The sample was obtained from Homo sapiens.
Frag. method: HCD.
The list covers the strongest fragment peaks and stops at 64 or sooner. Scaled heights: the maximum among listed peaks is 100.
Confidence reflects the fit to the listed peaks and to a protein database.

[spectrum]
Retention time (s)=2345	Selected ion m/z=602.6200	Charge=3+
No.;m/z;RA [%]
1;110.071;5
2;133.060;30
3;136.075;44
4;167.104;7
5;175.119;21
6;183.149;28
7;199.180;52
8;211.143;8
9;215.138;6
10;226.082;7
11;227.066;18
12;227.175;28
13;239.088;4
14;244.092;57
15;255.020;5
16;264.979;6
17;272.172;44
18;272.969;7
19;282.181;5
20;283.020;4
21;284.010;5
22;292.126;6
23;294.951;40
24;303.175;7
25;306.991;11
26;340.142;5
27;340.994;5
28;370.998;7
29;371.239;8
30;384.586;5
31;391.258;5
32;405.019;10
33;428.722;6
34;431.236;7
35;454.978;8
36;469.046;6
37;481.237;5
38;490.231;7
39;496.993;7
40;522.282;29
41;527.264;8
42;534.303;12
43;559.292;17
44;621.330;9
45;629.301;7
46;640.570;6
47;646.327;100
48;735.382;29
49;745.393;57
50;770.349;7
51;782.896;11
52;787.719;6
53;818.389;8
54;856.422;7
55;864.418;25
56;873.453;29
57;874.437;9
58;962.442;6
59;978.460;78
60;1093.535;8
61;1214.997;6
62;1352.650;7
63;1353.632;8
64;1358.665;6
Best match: N(+0.98)QPIAGMGYQVSQQQR (90%); alternatively NQ(+0.98)PIAGMGYQVSQQQR (10%)
Too few site-determining ions to place the modification firmly.
Modifications: deamidation on N1
Chemical formula: C75H120N24O26S
Explained intensity: 39%
Bond coverage: 10 of 15
Precursor neutral mass: 1804.838 Da
Peak annotations (best match): Y immonium (136.08); y(1) (175.12); b(2)-H2O (226.08); b(2)-NH3 (227.07); b(2) (244.09); internal PIA (282.18); y(2) (303.18); y(3) (431.24); internal PIAGMG (527.26); y(4) (559.29); y(5)-NH3 (629.30); y(5) (646.33); y(6) (745.39); b(8) (770.35); y(7)-NH3 (856.42); y(7) (873.45); y(9) (1093.54)